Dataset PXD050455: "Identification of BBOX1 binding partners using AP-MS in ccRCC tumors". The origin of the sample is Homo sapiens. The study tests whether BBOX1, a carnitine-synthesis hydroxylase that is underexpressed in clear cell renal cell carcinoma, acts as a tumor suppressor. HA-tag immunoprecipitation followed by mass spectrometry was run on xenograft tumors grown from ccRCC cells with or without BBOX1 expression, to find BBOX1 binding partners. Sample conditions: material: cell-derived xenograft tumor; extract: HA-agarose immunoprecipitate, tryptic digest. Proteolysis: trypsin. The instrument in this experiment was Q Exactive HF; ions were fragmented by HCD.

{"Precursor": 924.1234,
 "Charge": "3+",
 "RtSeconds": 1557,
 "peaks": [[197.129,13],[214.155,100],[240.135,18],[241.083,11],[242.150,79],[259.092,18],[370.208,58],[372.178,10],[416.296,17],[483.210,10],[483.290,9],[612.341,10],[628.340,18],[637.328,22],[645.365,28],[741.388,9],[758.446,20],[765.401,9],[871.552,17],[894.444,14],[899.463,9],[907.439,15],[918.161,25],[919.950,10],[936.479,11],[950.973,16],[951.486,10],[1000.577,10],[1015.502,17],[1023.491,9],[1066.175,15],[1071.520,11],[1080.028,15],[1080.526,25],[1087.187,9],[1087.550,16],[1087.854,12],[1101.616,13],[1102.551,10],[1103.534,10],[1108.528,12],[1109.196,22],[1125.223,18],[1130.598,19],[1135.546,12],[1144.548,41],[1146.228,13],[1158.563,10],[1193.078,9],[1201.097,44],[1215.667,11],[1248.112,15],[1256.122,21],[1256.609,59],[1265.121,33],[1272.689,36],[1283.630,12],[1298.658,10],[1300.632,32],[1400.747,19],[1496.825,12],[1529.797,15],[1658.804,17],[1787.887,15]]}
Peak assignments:
m/z 416.296: y3
m/z 645.365: y5
m/z 758.446: y6
m/z 871.552: y7
m/z 1000.577: y8
m/z 1101.616: y9
m/z 1215.667: y10
m/z 1272.689: y11
m/z 1400.747: y12
m/z 1529.797: y13
m/z 765.401: y13²⁺
m/z 1658.804: y14
m/z 1787.887: y15
m/z 894.444: y15²⁺
m/z 950.973: y16²⁺
m/z 1015.502: y17²⁺
m/z 1080.028: y18²⁺
m/z 1144.548: y19²⁺
m/z 1201.097: y20²⁺
m/z 1265.121: y21²⁺
m/z 1300.632: y22²⁺
m/z 242.150: b2
m/z 370.208: b3
m/z 483.290: b4
m/z 612.341: b5
m/z 741.388: b6
m/z 628.340: y5-NH3
m/z 1071.520: y18-NH3²⁺
m/z 1135.546: y19-H2O²⁺
m/z 1256.122: y21-H2O²⁺
m/z 1256.609: y21-NH3²⁺
m/z 214.155: a2
m/z 241.083: EE-H2O internal
m/z 259.092: EE internal
m/z 372.178: LEE internal
m/z 1080.526: y18²⁺ M+1
First choice: (cam)-IAQLEEELEEEQGNTELINDRLK
Estimated probability: 85%
Mods: carbamidomethylation on the N-terminus | Calculated monoisotopic mass: 2769.3668 Da | Mass error: -6.7 ppm | Bond coverage: 19 of 22 | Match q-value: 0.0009 | Source protein: Myosin-9 (MYH9, P35579) | Protein positions: 1731-1753 | Observed mass: 2769.348 Da | Stretches of unproven order: N19-D20, R21-K23